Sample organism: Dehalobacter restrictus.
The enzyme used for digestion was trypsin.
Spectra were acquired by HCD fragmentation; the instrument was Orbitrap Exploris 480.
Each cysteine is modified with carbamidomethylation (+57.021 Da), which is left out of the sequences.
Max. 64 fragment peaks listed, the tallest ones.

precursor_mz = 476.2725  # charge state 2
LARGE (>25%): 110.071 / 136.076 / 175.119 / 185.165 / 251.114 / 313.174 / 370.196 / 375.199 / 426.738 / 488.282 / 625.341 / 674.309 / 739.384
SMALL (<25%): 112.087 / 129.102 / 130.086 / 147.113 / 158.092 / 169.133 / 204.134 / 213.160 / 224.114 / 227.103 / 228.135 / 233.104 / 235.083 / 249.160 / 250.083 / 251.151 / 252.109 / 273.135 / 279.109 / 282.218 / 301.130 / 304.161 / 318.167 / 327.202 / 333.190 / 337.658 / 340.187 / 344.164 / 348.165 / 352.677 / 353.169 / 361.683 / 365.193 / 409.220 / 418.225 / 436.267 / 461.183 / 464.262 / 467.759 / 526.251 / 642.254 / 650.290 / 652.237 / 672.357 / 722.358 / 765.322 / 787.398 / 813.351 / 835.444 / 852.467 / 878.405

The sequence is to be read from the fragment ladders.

The precursor ion at m/z 476.2725 carries charge 2+, so its neutral mass is 950.530 Da.

From the C-terminus, the y series, with water plus one proton (19.018) as its origin:
y1 175.119: +156.101 = R
y2 304.161: +129.042 = E
y3 375.199: +71.038 = A
y4 488.282: +113.083 = L/I
y5 625.341: +137.059 = H
y6 739.384: +114.043 = N
y7 852.467: +113.083 = L/I
Going from the last y ion to the whole peptide (MH+): 99.07 = V

The b-ion series, read from the N-terminus, with a start of 1.007 (one proton):
b2 213.160: +212.153 = a gap that could be L/I + V
b3 327.202: +114.042 = N
b4 464.262: +137.060 = H

VLNHIAER, calculated mass 950.530 Da, is the peptide that was matched. The steps do not tell L from I, so the letters chosen there are not shown by the ladders.

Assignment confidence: 99%
Ion assignments:
110.071: imm(H)
112.087: imm(R-NH3)
158.092: y1-NH3
175.119: y1
185.165: a2
213.160: b2
224.114: internal NH-CO
228.135: internal LN
251.151: internal HI
252.109: internal NH
304.161: y2
313.174: y5++
327.202: b3
361.683: y6-NH3++
365.193: internal LNH
370.196: y6++
375.199: y3
418.225: y7-NH3++
426.738: y7++
436.267: a4
464.262: b4
467.759: parent-NH3++
488.282: y4
625.341: y5
722.358: y6-NH3
739.384: y6
835.444: y7-NH3
852.467: y7